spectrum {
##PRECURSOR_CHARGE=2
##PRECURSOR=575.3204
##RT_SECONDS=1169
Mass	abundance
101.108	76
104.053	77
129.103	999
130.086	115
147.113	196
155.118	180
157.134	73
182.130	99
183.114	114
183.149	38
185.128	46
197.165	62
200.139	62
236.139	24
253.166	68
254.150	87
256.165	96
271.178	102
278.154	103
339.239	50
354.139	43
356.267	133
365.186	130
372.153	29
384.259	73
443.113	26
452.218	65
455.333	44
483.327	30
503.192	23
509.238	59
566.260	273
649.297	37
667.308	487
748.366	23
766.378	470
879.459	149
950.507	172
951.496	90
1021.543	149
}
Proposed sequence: KAAIVTGGSSMK (confidence 99%)
Monoisotopic mass: 1148.6223 Da
Share of listed intensity explained: 89%
Observed mass: 1148.626 Da
Order not shown by the fragments: none
Fragment matches: 101.108 is a1, 104.053 is Imm-M, 129.103 is y1-H2O, 130.086 is y1-NH3, 147.113 is y1, 157.134 is AI-CO internal, 182.130 is b2-H2O, 183.114 is b2-NH3, 185.128 is AI internal, 200.139 is b2, 253.166 is b3-H2O, 254.150 is b3-NH3, 256.165 is AAI internal, 271.178 is b3, 278.154 is y2, 356.267 is a4, 365.186 is y3, 384.259 is b4, 452.218 is y4, 455.333 is a5, 483.327 is b5, 509.238 is y5, 566.260 is y6, 649.297 is y7-H2O, 667.308 is y7, 748.366 is y8-H2O, 766.378 is y8, 879.459 is y9, 950.507 is y10, 1021.543 is y11

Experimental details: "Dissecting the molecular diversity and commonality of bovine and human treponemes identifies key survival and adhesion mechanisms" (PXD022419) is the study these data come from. Recorded for this sample: material: cell pellet. Peptides were generated by digestion with trypsin. MS/MS acquired on Q Exactive.